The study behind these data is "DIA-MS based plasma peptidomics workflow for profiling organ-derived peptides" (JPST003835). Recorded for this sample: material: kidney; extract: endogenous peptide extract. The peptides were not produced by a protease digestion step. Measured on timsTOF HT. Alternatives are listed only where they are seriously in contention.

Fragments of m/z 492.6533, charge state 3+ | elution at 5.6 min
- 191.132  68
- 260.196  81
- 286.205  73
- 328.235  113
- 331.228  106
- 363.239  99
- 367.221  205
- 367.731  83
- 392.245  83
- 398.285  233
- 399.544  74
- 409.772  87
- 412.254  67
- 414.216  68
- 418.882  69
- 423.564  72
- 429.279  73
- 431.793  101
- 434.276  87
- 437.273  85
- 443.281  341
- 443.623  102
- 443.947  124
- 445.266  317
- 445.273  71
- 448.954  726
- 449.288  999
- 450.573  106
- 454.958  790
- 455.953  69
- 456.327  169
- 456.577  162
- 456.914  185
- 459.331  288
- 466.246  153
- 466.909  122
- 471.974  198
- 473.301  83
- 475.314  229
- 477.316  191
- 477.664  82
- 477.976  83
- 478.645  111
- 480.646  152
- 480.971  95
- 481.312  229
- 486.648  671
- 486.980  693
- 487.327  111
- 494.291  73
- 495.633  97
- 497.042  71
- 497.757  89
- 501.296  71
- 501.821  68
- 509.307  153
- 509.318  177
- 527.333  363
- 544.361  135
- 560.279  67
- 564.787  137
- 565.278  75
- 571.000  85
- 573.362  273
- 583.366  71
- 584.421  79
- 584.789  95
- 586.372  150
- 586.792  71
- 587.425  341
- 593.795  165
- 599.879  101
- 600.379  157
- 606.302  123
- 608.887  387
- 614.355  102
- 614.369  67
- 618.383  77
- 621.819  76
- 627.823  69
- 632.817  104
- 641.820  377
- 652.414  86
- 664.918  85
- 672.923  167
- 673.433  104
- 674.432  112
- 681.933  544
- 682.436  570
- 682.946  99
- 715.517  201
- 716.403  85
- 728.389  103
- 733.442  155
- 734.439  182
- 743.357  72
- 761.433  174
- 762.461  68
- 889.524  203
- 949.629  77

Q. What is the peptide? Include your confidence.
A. RIKESFKKKAKL 99%

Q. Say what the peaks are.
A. 191.132 b_3-NH3++; 260.196 y_2; 328.235 internal-KKA; 331.228 y_3; 398.285 b_3; 431.793 y_7++; 445.266 b_7++; 456.327 internal-KKKA; 459.331 y_4; 475.314 y_8++; 486.648 precursor-H2O+++; 486.980 precursor-NH3+++; 509.318 b_8++; 527.333 b_4; 573.362 b_9++; 587.425 y_5; 599.879 b_10-H2O++; 608.887 b_10++; 614.355 b_5; 672.923 b_11++; 715.517 y_6; 761.433 b_6; 889.524 b_7; 949.629 y_8

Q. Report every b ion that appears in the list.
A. b3, b4, b5, b6, b7, b8, b9, b10 and b11.

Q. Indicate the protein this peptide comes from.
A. Peroxisomal trans-2-enoyl-CoA reductase (Pecr, Q99MZ7), residues 292 to 303.

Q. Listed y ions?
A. y2, y3, y4, y5, y6, y7 and y8.